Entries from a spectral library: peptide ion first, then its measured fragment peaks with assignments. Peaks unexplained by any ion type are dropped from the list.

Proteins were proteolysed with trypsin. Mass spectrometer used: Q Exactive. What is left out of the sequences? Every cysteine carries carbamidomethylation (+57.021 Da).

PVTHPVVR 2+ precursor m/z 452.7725
158.092 6 y1-NH3
169.134 73 a2
173.128 2 VT-CO internal
175.119 39 y1
197.128 35 b2
201.123 5 VT internal
211.119 11 TH-CO internal
221.103 7 TH-H2O internal
235.119 4 HP internal
235.658 1 y4++
239.114 22 TH internal
257.160 11 y2-NH3
274.187 4 y2
280.165 5 b3-H2O
296.197 7 PVV internal
298.176 5 b3
304.187 6 y5++
320.173 2 VTH-H2O internal
338.183 3 VTH internal
373.257 4 y3
404.245 2 y7++
407.241 4 a4
435.235 3 b4
470.308 100 y4
590.345 3 y5-NH3
607.368 21 y5
708.414 50 y6
807.485 13 y7
Reliability: almost certain, 99%

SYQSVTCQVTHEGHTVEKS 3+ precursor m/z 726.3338
136.076 32 immonium Y
159.112 6 SV-CO internal
173.128 3 VT-CO internal
187.107 6 SV internal
198.086 5 QS-H2O internal
201.122 5 VT internal
216.097 6 QS internal
223.108 100 a2
234.145 10 y2
240.134 21 EK-H2O internal
251.103 16 b2
258.144 2 EK internal
262.084 8 TC internal
289.094 7 CQ internal
345.174 3 y3-H2O
363.186 3 y3
379.161 5 b3
388.165 5 CQV internal
390.142 8 TCQ internal
448.178 3 b4-H2O
462.254 2 y4
489.208 2 VTCQ internal
563.303 2 y5
700.354 3 y6
756.339 3 y13++
757.375 7 y7
806.865 6 y14++
856.388 2 y15++
891.393 7 y16-NH3++
899.917 3 y16++
955.427 7 y17-NH3++
1023.474 5 y9
1124.542 9 y10
1223.585 2 y11
Reliability: almost certain, 99%